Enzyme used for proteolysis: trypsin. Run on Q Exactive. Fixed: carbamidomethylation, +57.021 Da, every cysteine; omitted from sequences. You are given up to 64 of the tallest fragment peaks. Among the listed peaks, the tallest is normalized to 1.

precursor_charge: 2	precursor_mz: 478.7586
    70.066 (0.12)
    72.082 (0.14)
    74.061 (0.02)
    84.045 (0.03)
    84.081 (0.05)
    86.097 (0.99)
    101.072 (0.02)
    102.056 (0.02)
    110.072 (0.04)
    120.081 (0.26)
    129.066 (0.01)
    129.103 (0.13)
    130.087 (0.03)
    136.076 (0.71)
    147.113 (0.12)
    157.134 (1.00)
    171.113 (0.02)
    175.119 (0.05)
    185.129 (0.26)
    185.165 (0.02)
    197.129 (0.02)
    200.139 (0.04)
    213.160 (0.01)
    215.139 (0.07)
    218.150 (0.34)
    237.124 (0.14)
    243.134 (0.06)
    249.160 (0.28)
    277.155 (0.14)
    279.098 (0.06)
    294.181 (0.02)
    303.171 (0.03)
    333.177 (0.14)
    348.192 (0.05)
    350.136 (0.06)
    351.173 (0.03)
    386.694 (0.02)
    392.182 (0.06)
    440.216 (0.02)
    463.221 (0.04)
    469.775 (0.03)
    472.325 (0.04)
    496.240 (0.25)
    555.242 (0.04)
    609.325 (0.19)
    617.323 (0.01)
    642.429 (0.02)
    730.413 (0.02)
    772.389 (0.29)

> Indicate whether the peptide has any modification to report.
No, there is none to report.

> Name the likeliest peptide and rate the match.
ALYLYDAK
Reliability: 0.99

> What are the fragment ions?
84.081 is immonium K-NH3, 86.097 is immonium L/I, 129.103 is y1-H2O, 130.087 is y1-NH3, 136.076 is immonium Y, 147.113 is y1, 157.134 is a2, 185.129 is b2, 200.139 is y2-H2O, 218.150 is y2, 249.160 is internal LY-CO, 277.155 is internal LY, 279.098 is internal YD, 333.177 is y3, 348.192 is b3, 350.136 is internal YDA, 386.694 is y6^2, 392.182 is internal LYD, 440.216 is internal YLY, 463.221 is internal LYDA, 496.240 is y4, 555.242 is internal YLYD, 609.325 is y5, 772.389 is y6